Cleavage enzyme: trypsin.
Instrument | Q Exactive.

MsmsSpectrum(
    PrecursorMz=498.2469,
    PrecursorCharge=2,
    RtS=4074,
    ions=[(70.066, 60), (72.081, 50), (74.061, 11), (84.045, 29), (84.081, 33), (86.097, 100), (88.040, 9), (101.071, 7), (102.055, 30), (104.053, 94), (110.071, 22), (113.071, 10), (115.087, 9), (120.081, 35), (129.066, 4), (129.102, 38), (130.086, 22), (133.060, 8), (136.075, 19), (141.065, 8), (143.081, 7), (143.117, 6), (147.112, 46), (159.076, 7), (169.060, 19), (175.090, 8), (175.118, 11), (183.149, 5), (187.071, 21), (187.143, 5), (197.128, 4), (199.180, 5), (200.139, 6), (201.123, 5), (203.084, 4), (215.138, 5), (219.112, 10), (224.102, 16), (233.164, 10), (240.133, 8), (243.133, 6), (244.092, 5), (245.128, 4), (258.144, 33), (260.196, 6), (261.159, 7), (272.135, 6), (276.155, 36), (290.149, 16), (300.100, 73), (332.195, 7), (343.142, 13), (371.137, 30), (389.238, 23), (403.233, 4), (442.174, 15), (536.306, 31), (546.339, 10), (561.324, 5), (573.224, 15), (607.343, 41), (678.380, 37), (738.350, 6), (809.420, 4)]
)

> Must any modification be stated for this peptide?
No, none.

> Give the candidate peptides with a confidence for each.
EGMAAFIEK
Match confidence: very strong

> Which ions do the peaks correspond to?
immonium E-H2O (84.045); immonium K-NH3 (84.081); immonium L/I (86.097); a1 (102.055); immonium M (104.053); int(AA-CO) (115.087); immonium F (120.081); y1-H2O (129.102); y1-NH3 (130.086); int(AA) (143.081); y1 (147.112); a2 (159.076); b2-H2O (169.060); int(MA-CO) (175.090); b2 (187.071); int(MA) (203.084); int(IE-CO) (215.138); int(AF) (219.112); int(FI-CO) (233.164); int(IE) (243.133); y2-H2O (258.144); int(FI) (261.159); y2 (276.155); int(AAF) (290.149); b3-H2O (300.100); int(AFI) (332.195); b4-H2O (371.137); y3 (389.238); int(AAFI) (403.233); b5-H2O (442.174); y4 (536.306); y5 (607.343); y6 (678.380); y7 (809.420)

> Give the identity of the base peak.
m/z 86.097, ion immonium L/I, the immonium ion of leucine or isoleucine.